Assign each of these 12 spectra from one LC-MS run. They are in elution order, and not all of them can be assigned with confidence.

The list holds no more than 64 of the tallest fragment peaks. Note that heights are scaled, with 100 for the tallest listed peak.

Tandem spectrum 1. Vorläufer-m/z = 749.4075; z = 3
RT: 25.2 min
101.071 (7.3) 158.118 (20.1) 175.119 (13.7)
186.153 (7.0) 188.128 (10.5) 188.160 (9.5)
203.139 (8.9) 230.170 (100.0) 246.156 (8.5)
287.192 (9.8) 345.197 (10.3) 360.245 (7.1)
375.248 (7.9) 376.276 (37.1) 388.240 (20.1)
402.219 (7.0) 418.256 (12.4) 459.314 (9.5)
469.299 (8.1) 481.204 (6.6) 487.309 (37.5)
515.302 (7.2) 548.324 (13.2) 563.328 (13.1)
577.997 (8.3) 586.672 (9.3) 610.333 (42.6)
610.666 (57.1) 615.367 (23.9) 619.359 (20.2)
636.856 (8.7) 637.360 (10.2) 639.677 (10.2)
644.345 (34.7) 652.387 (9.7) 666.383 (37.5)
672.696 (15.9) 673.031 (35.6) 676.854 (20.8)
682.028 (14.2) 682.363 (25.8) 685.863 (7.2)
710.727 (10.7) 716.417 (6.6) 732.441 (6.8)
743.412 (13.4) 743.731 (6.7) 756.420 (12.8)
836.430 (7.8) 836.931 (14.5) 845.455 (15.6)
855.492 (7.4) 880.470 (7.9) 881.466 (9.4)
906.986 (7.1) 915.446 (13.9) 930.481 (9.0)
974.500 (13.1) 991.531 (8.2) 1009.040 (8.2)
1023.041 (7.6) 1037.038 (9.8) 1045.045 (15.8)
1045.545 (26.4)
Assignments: 203.139 = y2 +LA | 915.446 = y8 | 636.856 = y9^2 +K[TMT6plex] | 287.192 = b1 +[TMT6plex]-G | 388.240 = b2 +T | 487.309 = b3 +V | 615.367 = b4 +Q | 716.417 = b5 +T | 845.455 = b6 +E | 974.500 = b7 +E | 666.383 = b8^2 +K[TMT6plex] | 469.299 = b3-H2O | 360.245 = a2 | 459.314 = a3 | 743.731 = prec-NH3^3 | 101.071 = Imm-Q | 230.170 = whole tag | 637.360 = y9^2+i
Best hit: [TMT6plex]-GTVQTEEK[TMT6plex]PREDSQLA (firm)
PTMs: a TMT 6/10/11-plex tag on the N-terminus and a TMT 6/10/11-plex tag on K8
Monoisotopic mass: 2245.1956 Da
Intensity explained: 34%
Observed mass: 2245.201 Da
Stretches of unproven order: P9-Q14, L15-A16

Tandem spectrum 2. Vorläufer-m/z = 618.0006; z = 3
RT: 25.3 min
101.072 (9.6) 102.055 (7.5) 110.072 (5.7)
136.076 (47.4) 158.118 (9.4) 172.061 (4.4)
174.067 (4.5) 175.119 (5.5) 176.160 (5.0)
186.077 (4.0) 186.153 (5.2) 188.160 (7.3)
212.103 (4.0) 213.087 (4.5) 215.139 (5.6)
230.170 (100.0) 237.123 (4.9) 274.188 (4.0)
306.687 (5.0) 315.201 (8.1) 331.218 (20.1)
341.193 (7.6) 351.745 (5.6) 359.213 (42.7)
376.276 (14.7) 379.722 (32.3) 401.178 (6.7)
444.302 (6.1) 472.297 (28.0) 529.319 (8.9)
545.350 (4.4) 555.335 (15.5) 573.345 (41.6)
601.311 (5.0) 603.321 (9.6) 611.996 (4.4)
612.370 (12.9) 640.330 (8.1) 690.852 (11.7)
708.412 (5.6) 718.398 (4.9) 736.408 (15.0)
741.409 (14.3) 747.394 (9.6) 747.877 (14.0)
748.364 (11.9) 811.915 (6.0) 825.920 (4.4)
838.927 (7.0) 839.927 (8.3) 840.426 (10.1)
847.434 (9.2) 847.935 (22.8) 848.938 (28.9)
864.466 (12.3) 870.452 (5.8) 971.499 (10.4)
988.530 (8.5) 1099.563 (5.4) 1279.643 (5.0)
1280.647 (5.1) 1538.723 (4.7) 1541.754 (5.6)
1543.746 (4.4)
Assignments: 376.276 = y1 +K[TMT6plex] | 315.201 = y3^2 +D[Dehydrated]R | 379.722 = y4^2 +E | 988.530 = y6 +TE | 1279.643 = y8 +YQ | 640.330 = y8^2 | 690.852 = y9^2 +T | 747.394 = y10^2 +L | 359.213 = b1 +[TMT6plex]-E | 472.297 = b2 +L | 573.345 = b3 +T | 736.408 = b4 +Y | 864.466 = b5 +Q | 612.370 = y3-NH3 | 306.687 = y3-NH3^2 | 741.409 = y4-NH3 | 870.452 = y5-NH3 | 971.499 = y6-NH3 | 1099.563 = y7-NH3 | 555.335 = b3-H2O | 718.398 = b4-H2O | 847.434 = b5-NH3 | 331.218 = a1 | 444.302 = a2 | 545.350 = a3 | 708.412 = a4 | 611.996 = prec-H2O^3 | 215.139 = internal LT | 101.072 = Imm-Q | 102.055 = Imm-E | 136.076 = Imm-Y | 230.170 = whole tag | 1280.647 = y8+i
Best hit: [TMT6plex]-ELTYQTEED[Dehydrated]RK[TMT6plex] (good)
PTMs: a TMT 6/10/11-plex tag on the N-terminus, dehydration on D9 and a TMT 6/10/11-plex tag on K11
Monoisotopic mass: 1850.9780 Da
Intensity explained: 69%
Observed mass: 1850.980 Da
Stretches of unproven order: T6-E7, D9-R10

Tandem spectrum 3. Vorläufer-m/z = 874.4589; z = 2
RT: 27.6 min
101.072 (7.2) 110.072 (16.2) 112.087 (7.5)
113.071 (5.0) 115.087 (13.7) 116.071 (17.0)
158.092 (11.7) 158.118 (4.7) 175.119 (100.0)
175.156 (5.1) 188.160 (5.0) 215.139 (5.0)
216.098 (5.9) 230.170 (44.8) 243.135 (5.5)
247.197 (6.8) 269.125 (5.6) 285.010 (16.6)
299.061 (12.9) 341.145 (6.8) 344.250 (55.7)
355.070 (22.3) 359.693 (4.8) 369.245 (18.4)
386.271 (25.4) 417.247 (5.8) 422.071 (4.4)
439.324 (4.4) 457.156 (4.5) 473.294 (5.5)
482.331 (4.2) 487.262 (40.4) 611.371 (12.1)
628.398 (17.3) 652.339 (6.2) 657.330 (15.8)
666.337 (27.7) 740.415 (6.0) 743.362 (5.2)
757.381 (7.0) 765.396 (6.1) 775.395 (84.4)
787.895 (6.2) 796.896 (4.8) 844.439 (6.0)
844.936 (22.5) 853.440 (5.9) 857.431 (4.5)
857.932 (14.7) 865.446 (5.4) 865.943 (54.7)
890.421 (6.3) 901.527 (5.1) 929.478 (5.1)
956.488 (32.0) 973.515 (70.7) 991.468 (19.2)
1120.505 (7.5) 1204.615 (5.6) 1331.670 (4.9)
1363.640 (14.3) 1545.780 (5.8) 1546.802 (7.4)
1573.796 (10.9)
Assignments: 175.119 = y1 +R | 417.247 = y3 +LE | 775.395 = y6 +E[Methyl]SQ | 890.421 = y7 +D | 991.468 = y8 +T | 1120.505 = y9 +E | 386.271 = b1 +[TMT6plex]-R | 628.398 = b3 +LE | 973.515 = b6 +ETD | 487.262 = b6^2 | 1331.670 = b9 +E[Methyl]SQ | 666.337 = b9^2 | 1573.796 = b11 +LE | 158.092 = y1-NH3 | 757.381 = y6-H2O | 482.331 = b2-NH3 | 611.371 = b3-NH3 | 740.415 = b4-NH3 | 956.488 = b6-NH3 | 657.330 = b9-H2O^2 | 865.446 = prec-H2O^2 | 865.943 = prec-NH3^2 | 215.139 = internal LE-CO | 216.098 = internal SQ | 243.135 = internal LE | 101.072 = Imm-Q | 112.087 = Imm-R-NH3 | 230.170 = whole tag
Best hit: [TMT6plex]-RLEETDE[Methyl]SQLER (good)
PTMs: a TMT 6/10/11-plex tag on the N-terminus and methylation on E7
Monoisotopic mass: 1746.8951 Da
Intensity explained: 64%
Observed mass: 1746.903 Da
Stretches of unproven order: L2-E3, E7-Q9, L10-E11

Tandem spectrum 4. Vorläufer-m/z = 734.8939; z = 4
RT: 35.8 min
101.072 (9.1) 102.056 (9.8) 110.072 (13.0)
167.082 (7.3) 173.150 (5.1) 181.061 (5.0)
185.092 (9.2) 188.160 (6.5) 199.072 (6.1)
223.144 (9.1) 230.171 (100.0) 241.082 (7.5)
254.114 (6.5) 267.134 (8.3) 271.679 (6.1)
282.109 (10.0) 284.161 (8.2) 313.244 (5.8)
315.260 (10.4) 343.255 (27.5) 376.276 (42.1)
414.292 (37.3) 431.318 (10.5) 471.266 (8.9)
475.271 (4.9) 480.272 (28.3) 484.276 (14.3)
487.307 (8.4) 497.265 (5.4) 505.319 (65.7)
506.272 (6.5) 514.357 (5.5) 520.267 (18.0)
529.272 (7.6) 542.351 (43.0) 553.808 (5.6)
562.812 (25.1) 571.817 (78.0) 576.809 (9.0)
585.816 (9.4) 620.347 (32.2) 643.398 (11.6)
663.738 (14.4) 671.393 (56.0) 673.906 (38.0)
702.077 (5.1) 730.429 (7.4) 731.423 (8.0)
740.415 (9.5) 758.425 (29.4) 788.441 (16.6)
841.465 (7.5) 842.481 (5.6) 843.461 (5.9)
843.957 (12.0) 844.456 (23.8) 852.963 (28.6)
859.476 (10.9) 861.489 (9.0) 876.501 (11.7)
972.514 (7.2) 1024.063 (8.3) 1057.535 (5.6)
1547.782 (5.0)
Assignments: no assignments
Best hit: not identified
Observed mass: 2935.546 Da

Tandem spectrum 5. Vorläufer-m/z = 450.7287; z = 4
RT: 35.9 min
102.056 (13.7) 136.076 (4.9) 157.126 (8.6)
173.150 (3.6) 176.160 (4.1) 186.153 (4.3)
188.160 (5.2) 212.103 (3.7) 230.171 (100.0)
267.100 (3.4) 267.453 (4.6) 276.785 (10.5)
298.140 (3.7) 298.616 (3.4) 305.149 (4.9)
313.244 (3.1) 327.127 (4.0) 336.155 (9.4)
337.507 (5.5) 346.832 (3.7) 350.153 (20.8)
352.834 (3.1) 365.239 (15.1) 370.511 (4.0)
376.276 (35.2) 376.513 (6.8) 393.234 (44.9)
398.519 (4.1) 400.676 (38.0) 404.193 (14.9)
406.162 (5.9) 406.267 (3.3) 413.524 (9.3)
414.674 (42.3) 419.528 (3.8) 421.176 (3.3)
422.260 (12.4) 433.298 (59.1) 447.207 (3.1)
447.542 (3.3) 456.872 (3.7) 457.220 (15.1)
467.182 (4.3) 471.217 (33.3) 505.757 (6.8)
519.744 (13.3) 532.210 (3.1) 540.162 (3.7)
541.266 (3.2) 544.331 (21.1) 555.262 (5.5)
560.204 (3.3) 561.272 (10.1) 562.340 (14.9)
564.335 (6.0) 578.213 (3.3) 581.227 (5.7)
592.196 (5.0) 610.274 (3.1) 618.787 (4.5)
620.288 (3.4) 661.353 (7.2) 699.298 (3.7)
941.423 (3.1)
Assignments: 376.276 = y1 +K[TMT6plex] | 433.298 = y2 +G | 562.340 = y3 +E | 393.234 = b1 +[TMT6plex]-Y | 661.353 = b4 +GPN | 941.423 = b6 +E[Cation:Ca]L | 544.331 = y3-H2O | 561.272 = y8-H2O^2 | 618.787 = y9-NH3^2 | 365.239 = a1 | 422.260 = a2 | 298.140 = internal PAE | 102.056 = Imm-E | 136.076 = Imm-Y | 230.171 = whole tag
Best hit: [TMT6plex]-YGPNELPAEEGK[TMT6plex] and a calcium ion in place of two protons (+37.947 Da), position not fixed by the fragments (good)
Observed mass: 1798.886 Da

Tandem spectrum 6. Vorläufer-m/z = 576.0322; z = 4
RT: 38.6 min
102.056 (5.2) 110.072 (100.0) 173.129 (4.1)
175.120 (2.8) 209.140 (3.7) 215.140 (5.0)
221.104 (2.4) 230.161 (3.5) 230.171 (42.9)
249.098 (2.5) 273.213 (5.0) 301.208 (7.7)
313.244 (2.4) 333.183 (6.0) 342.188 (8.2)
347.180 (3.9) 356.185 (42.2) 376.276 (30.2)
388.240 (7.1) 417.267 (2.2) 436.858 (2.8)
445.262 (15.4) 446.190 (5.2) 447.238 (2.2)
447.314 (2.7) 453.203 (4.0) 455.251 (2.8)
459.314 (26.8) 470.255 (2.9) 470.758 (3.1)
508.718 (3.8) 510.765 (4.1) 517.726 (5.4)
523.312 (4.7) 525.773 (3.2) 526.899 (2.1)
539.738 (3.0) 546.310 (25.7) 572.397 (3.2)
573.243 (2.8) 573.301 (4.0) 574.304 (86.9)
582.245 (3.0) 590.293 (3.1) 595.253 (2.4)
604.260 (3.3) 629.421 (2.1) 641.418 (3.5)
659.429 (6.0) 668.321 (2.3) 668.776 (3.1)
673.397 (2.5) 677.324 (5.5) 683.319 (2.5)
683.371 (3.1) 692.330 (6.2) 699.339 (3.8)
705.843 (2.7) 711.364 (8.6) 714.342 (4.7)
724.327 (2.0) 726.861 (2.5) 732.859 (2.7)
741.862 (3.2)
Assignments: 376.276 = y1 +K[TMT6plex] | 523.312 = y2 +M[Oxidation] | 301.208 = b1 +[TMT6plex]-A | 388.240 = b2 +S | 445.262 = b3 +G | 574.304 = b4 +E | 711.364 = b5 +H | 356.185 = b5^2 | 539.738 = b8^2 +VTE[Cation:Ca] | 604.260 = b9^2 +E | 668.776 = b10^2 +E | 459.314 = y2-CH4SO | 572.397 = y3-CH4SO | 659.429 = y4-CH4SO | 347.180 = b5-H2O^2 | 447.238 = b7-H2O^2 | 595.253 = b9-H2O^2 | 273.213 = a1 | 417.267 = a3 | 546.310 = a4 | 683.371 = a5 | 102.056 = Imm-E | 110.072 = Imm-H | 230.171 = whole tag
Best hit: [TMT6plex]-ASGEHVTEEEIESLM[Oxidation]K[TMT6plex] + a calcium ion in place of two protons (+37.947 Da) (site open) (good)
Observed mass: 2300.100 Da

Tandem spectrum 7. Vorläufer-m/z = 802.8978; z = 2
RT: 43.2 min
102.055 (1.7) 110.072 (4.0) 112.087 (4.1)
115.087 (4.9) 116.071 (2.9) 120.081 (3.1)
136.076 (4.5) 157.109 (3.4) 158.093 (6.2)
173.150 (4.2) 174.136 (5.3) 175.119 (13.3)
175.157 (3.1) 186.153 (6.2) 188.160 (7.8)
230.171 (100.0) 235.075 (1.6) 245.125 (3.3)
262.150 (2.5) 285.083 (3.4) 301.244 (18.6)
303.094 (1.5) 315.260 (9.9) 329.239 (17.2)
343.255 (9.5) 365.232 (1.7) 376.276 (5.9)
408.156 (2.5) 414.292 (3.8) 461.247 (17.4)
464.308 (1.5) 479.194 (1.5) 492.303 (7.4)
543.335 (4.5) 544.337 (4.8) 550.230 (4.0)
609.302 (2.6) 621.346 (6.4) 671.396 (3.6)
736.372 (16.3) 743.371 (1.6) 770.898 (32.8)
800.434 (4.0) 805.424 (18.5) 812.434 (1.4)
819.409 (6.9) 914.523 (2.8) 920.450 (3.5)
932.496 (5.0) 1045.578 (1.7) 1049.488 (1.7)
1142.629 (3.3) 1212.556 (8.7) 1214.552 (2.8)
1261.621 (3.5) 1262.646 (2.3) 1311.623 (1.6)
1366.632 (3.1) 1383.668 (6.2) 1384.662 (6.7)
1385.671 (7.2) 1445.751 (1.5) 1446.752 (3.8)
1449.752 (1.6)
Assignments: 175.119 = y1 +R | 262.150 = y2 +S | 609.302 = y5 +LAM[Dioxidation] | 329.239 = b1 +[TMT6plex]-V | 492.303 = b2 +Y | 621.346 = b3 +E | 736.372 = b4 +D | 157.109 = y1-H2O | 158.093 = y1-NH3 | 245.125 = y2-NH3 | 408.156 = y3-NH3 | 479.194 = y4-NH3 | 805.424 = y7-CH4SO | 920.450 = y8-CH4SO | 1212.556 = y10-CH4SO | 819.409 = b5-CH4SO | 932.496 = b6-CH4SO | 1045.578 = b7-CH4SO | 301.244 = a1 | 464.308 = a2 | 770.898 = prec-CH4SO^2 | 461.247 = internal ILAM[Dioxidation] | 102.055 = Imm-E | 112.087 = Imm-R-NH3 | 136.076 = Imm-Y | 230.171 = whole tag
Best hit: [TMT6plex]-VYEDM[Oxidation]ILAM[Dioxidation]SR (good)
PTMs: a TMT 6/10/11-plex tag on the N-terminus, oxidation on M5 and dioxidation on M9
Monoisotopic mass: 1603.7789 Da
Intensity explained: 67%
Observed mass: 1603.781 Da
Stretches of unproven order: M5-I6, L7-M9

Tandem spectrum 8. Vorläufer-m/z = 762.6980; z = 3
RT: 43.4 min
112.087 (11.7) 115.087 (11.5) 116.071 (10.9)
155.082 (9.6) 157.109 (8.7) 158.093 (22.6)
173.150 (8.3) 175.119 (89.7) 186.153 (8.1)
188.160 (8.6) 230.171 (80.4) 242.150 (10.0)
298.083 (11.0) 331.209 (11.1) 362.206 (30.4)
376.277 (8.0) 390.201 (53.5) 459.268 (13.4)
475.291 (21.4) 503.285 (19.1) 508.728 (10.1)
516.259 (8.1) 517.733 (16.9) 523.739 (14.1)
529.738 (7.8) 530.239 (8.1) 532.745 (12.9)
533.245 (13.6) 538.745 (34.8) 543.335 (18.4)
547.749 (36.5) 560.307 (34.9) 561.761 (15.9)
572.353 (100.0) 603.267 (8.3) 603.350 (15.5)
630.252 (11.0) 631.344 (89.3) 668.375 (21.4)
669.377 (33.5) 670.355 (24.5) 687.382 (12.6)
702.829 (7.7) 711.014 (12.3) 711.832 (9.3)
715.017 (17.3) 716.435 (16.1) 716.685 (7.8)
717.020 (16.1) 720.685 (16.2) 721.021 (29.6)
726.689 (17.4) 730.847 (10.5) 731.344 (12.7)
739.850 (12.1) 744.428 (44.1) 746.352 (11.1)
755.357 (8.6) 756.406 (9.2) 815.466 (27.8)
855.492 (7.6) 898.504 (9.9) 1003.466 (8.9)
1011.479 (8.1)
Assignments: 175.119 = y1 +R | 331.209 = y3 +GV | 459.268 = y4 +Q | 572.353 = y5 +L | 547.749 = y11^2 | 390.201 = b1 +[TMT6plex]-C[Carbamidomethyl] | 503.285 = b2 +I | 560.307 = b3 +G | 631.344 = b4 +A | 744.428 = b5 +I | 815.466 = b6 +A | 157.109 = y1-H2O | 158.093 = y1-NH3 | 538.745 = y11-H2O^2 | 603.267 = y12-H2O^2 | 898.504 = b7-CH4SO | 362.206 = a1 | 475.291 = a2 | 603.350 = a4 | 716.435 = a5 | 155.082 = internal PG | 242.150 = internal LQ | 112.087 = Imm-R-NH3 | 230.171 = whole tag
Best hit: [TMT6plex]-C[Carbamidomethyl]IGAIAM[Oxidation]TEPGAGSDLQGVR plus a potassium ion in place of a proton (+37.956 Da), site not determined (good); else [TMT6plex]-C[Carbamidomethyl]IGAIAMTEP[Oxidation]GAGSDLQGVR, carrying a potassium ion in place of a proton (+37.956 Da) at an undetermined site (speculative)
The doubt is over which residue is modified.
Observed mass: 2285.072 Da

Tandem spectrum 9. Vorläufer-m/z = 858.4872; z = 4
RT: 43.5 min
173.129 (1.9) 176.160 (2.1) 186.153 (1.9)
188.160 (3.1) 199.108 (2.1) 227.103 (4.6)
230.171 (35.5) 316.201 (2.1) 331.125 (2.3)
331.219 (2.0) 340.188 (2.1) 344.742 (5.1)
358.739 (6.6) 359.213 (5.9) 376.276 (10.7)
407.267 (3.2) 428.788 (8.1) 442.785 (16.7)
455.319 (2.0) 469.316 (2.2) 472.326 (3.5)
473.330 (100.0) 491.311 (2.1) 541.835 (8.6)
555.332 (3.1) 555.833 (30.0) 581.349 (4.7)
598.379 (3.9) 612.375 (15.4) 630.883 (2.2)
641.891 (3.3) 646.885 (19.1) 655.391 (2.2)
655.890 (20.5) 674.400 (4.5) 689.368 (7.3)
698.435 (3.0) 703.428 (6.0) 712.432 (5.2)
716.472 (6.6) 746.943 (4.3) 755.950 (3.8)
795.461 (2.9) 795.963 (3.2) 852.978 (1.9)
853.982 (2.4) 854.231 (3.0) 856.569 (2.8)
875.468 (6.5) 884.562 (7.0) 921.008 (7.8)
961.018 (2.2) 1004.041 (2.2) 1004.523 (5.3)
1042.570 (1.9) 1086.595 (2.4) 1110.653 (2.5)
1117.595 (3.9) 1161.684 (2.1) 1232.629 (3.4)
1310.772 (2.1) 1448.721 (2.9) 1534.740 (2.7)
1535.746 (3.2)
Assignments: 376.276 = y1 +K[TMT6plex] | 473.330 = y2 +P | 1161.684 = y6 | 581.349 = y6^2 | 630.883 = y7^2 +V | 674.400 = y8^2 +S | 795.461 = y10^2 +LE | 852.978 = y11^2 +D | 1004.041 = y14^2 +SSQ | 359.213 = b1 +[TMT6plex]-E | 716.472 = b2 +K[TMT6plex] | 358.739 = b2^2 | 407.267 = b3^2 +P | 884.562 = b4 +A | 442.785 = b4^2 | 491.311 = b5^2 +P | 1110.653 = b6 +E | 555.833 = b6^2 | 612.375 = b7^2 +L | 1310.772 = b8 +S | 655.890 = b8^2 | 712.432 = b9^2 +L | 755.950 = b10^2 +S | 921.008 = b13^2 +SQD | 455.319 = y2-H2O | 646.885 = b8-H2O^2 | 703.428 = b9-H2O^2 | 746.943 = b10-H2O^2 | 331.219 = a1 | 856.569 = a4 | 853.982 = prec-NH3^4 | 199.108 = internal PE-CO | 227.103 = internal PE | 331.125 = internal SQD | 340.188 = internal PEL | 689.368 = internal SK[TMT6plex]ED | 230.171 = whole tag | 795.963 = y10^2+i | 854.231 = prec-NH3^4+i
Best hit: [TMT6plex]-EK[TMT6plex]PAPELSLSSQDLESVSK[TMT6plex]EDPK[TMT6plex] at M+1 (firm)
PTMs: a TMT 6/10/11-plex tag on the N-terminus, a TMT 6/10/11-plex tag on K2, a TMT 6/10/11-plex tag on K19 and a TMT 6/10/11-plex tag on K23
Monoisotopic mass: 3428.9062 Da
Intensity explained: 80%
Observed mass: 3429.920 Da (M+1 peak)
Stretches of unproven order: S11-Q12, L14-E15, S18-D21

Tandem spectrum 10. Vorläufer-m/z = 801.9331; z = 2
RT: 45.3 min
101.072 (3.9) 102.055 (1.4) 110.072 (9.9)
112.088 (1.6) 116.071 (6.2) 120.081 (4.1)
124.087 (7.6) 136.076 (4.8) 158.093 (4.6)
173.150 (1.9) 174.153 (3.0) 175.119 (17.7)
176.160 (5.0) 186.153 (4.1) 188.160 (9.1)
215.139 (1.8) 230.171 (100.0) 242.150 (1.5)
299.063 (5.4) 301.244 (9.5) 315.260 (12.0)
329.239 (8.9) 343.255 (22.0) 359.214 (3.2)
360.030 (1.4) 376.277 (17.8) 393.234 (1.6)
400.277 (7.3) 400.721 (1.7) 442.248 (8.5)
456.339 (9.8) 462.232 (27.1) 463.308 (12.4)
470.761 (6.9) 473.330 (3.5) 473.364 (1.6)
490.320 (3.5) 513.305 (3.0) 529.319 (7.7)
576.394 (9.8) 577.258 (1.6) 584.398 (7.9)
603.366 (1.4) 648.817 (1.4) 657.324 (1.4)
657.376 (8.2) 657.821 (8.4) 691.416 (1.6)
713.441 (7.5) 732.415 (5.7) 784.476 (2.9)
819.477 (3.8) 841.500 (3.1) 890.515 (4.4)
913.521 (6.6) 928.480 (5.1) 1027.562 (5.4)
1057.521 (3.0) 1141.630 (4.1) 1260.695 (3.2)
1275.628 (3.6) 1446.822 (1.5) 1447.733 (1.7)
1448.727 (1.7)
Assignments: 175.119 = y1 +R | 462.232 = y4 +ASE | 577.258 = y5 +D | 329.239 = b1 +[TMT6plex]-V | 400.277 = b2 +A | 529.319 = b3 +E | 657.376 = b4 +Q | 913.521 = b6 +E[Methyl]L | 1141.630 = b8 +LD | 158.093 = y1-NH3 | 928.480 = y8-H2O | 1057.521 = y9-NH3 | 301.244 = a1 | 101.072 = Imm-Q | 102.055 = Imm-E | 112.088 = Imm-R-NH3 | 230.171 = whole tag
Best hit: [TMT6plex]-VAEQE[Methyl]LLDASER (good)
PTMs: a TMT 6/10/11-plex tag on the N-terminus and methylation on E5
Monoisotopic mass: 1601.8464 Da
Intensity explained: 47%
Observed mass: 1601.852 Da
Stretches of unproven order: E5-L6, A9-E11

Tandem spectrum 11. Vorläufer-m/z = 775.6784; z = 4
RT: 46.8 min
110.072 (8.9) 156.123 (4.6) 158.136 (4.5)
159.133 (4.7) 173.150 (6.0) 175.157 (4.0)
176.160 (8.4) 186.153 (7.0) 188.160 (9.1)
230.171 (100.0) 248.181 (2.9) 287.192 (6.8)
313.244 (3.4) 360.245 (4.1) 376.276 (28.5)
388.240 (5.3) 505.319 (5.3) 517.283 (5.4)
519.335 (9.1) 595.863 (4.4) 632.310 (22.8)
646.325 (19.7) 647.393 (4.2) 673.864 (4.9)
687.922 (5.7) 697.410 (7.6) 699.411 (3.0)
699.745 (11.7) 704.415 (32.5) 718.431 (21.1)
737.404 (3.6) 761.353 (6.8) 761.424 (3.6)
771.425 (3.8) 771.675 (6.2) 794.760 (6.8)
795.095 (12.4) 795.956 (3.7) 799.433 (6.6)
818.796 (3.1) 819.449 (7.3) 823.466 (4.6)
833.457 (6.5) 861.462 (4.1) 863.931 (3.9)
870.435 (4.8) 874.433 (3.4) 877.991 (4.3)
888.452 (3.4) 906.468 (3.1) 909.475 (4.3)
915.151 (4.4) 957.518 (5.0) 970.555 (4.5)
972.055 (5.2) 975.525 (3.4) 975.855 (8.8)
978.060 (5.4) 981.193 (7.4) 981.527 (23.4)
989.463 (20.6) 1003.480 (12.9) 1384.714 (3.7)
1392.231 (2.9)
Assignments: no assignments
Best hit: unknown
Observed mass: 3098.684 Da

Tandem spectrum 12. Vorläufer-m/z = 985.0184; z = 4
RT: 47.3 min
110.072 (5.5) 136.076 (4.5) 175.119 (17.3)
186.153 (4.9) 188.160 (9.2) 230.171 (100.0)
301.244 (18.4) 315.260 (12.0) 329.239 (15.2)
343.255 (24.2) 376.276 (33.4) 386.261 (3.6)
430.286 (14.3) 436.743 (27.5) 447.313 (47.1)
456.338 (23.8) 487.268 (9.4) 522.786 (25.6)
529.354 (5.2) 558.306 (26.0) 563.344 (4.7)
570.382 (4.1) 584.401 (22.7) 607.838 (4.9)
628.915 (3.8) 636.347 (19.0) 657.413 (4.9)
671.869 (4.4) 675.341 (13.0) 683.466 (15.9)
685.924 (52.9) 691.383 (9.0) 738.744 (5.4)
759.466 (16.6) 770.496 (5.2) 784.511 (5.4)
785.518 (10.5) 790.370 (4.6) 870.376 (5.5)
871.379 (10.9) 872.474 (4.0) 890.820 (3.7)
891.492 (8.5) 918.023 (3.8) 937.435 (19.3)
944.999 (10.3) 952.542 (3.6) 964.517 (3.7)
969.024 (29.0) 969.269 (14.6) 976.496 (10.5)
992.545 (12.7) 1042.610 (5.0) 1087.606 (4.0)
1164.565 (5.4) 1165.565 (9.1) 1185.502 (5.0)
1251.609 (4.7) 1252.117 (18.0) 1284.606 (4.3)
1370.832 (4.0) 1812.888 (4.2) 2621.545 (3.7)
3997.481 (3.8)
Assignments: 376.276 = y1 +K[TMT6plex] | 447.313 = y2 +A | 691.383 = y4 +ED | 891.492 = y6 +SL | 992.545 = y7 +T | 329.239 = b1 +[TMT6plex]-V | 430.286 = b2 +T | 529.354 = b3 +V | 657.413 = b5 +AG | 770.496 = b6 +L | 1370.832 = b10 | 685.924 = b10^2 | 301.244 = a1 | 230.171 = whole tag
Best hit: [TMT6plex]-VTVAGLAGK[TMT6plex]DPVQC[Carbamidomethyl]SRDVM[Oxidation]IC[Carbamidomethyl]PDTSLEDAK[TMT6plex] at M+1 (fair); else [TMT6plex]-VTVAGLAGK[TMT6plex]DPVQC[Carbamidomethyl]SRDVMIC[Carbamidomethyl]P[Oxidation]DTSLEDAK[TMT6plex] at M+1 (speculative); else [TMT6plex]-VTVAGLAGK[TMT6plex]DP[Oxidation]VQC[Carbamidomethyl]SRDVMIC[Carbamidomethyl]PDTSLEDAK[TMT6plex] at M+1 (speculative)
The doubt is over which residue is modified.
Observed mass: 3936.044 Da (M+1 peak)

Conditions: The sample material stems from Mus musculus. Conditions of this sample: strain: C57BL/6 background; material: tibialis anterior muscle; health: mixed: healthy and Duchenne muscular dystrophy models; time: 80 weeks of age; multiplexed genotypes: wild type, mdx, mdx52 (3 mice each); fraction: IEF fraction 40. The enzyme used for digestion was trypsin. These are HCD spectra acquired on Q Exactive.